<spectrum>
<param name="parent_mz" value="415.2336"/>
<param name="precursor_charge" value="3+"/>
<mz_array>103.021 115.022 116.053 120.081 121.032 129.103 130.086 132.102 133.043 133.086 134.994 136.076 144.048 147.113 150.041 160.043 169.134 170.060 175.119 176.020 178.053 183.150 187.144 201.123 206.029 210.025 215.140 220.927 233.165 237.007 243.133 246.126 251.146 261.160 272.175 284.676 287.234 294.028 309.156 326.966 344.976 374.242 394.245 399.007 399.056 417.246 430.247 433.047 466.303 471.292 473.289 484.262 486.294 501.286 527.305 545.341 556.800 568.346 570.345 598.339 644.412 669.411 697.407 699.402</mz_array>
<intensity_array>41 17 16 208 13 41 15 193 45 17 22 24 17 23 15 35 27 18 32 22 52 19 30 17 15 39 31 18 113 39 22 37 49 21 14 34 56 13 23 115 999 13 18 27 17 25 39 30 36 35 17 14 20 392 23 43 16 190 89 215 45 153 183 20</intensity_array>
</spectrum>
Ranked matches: {"LEEDIVKLER": 0.90}
Modified residues: none; Formula: C54H94N14O19; Theoretical neutral mass: 1242.6820 Da; Precursor error: -2.4 ppm; Bonds covered: 5 of 9; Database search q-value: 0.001; Observed mass: 1242.679 Da; Residues whose order the peaks leave open: L1-E2, E3-I5, L8-E9
Peak identities: y1 (175.119), y3 (417.246), y4 (545.341), y5 (644.412), y8(2+) (501.286), b2 (243.133), y9-H2O(2+) (556.800), a2 (215.140)

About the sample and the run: The enzyme used for digestion was trypsin. Instrument: Orbitrap Fusion. Fragments with a clear isotope pattern were recalculated as singly charged ions.